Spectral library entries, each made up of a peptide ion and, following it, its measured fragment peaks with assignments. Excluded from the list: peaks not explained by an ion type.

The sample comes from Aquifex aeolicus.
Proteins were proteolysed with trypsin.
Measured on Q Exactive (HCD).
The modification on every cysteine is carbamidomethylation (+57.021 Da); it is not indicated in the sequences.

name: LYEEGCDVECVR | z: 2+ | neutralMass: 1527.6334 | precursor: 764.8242
# mass/charge	Relative	ion
249.160	100	a2
994.409	93	y8
1252.495	53	y10
277.155	51	b2
1123.445	46	y9
293.114	29	int. YE
777.354	27	y6
175.119	27	y1
563.261	26	y4
1234.487	20	y10-H2O
434.223	18	y3
Certainty: near certain

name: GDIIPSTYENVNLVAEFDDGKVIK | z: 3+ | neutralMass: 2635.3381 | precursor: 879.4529
# mass/charge	Relative	ion
286.139	100	b3
1119.566	54	y20++
1220.649	22	y11
1447.775	19	y13
258.144	14	a3
1050.545	13	y9
692.292	12	int. PSTYEN
544.381	11	y5
399.222	11	b4
921.505	11	y8
371.228	8	a4
659.409	8	y6
1333.743	8	y12
1660.879	8	y15
1071.544	7	y19++ isotope
244.092	7	int. EN
578.246	7	int. PSTYE
268.129	7	b3-H2O
1027.525	7	y18++
774.437	6	y7
359.264	6	y3
1546.851	6	y14
1110.564	5	y20-H2O++
1789.930	4	y16
1071.041	4	y19++
260.196	4	y2
Certainty: near certain

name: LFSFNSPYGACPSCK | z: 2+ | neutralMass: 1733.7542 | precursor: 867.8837
# mass/charge	Relative	ion
1039.435	100	y9
491.229	40	y4
779.321	34	y7
233.165	33	a2
1126.464	33	y10
261.159	32	b2
1240.509	23	y11
330.180	20	b3-H2O
348.191	18	b3
651.255	17	y5
1474.597	17	y13
520.222	15	y9++
307.143	12	y2
349.153	9	int. SFN
202.082	7	int. NS
Certainty: near certain